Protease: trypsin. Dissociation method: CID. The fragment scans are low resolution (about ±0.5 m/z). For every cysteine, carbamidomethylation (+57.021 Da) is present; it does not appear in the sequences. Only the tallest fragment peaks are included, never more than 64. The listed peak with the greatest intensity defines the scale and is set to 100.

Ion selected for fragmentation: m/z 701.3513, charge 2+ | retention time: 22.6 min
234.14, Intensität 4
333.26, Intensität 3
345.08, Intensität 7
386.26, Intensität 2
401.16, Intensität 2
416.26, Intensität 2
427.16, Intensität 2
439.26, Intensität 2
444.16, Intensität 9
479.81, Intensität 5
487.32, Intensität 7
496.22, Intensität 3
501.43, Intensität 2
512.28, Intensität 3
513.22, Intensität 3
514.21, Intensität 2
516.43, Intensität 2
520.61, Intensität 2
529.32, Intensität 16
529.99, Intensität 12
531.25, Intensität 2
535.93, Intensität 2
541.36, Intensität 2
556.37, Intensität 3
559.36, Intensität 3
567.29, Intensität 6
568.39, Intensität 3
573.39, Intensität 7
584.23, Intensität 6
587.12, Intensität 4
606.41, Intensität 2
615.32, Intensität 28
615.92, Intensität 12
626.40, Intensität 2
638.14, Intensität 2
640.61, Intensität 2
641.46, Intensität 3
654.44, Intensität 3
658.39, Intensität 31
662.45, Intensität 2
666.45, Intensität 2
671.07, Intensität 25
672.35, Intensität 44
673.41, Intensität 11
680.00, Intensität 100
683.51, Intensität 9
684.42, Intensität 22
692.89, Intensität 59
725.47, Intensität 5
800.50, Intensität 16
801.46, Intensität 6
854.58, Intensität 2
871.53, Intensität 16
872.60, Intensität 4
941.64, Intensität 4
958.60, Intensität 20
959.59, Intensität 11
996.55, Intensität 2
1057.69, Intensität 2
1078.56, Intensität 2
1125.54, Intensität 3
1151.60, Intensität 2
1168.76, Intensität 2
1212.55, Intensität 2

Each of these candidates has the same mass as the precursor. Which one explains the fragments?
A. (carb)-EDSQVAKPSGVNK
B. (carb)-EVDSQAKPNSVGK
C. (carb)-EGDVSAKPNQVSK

C, that is, (carb)-EGDVSAKPNQVSK.

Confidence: 90%
Annotated peaks:
| m/z | ion |
|---|---|
| 672.35 | y6 |
| 615.32 | y12 2+ |
| 958.60 | y9 |
| 529.32 | y10 2+ |
| 800.50 | y7 |
| 871.53 | y8 |
| 959.59 | y9 13C |
| 673.41 | y6 13C |
| 444.16 | b4 |
| 345.08 | b3 |
| 584.23 | b6-H2O |
| 801.46 | y7 13C |
| 479.81 | y9 2+ |
| 234.14 | y2 |
| 872.60 | y8 13C |
| 654.44 | y6-H2O |
| 333.26 | y3 |
| 1057.69 | y10 |
| 416.26 | a4 |
| 531.25 | b5 |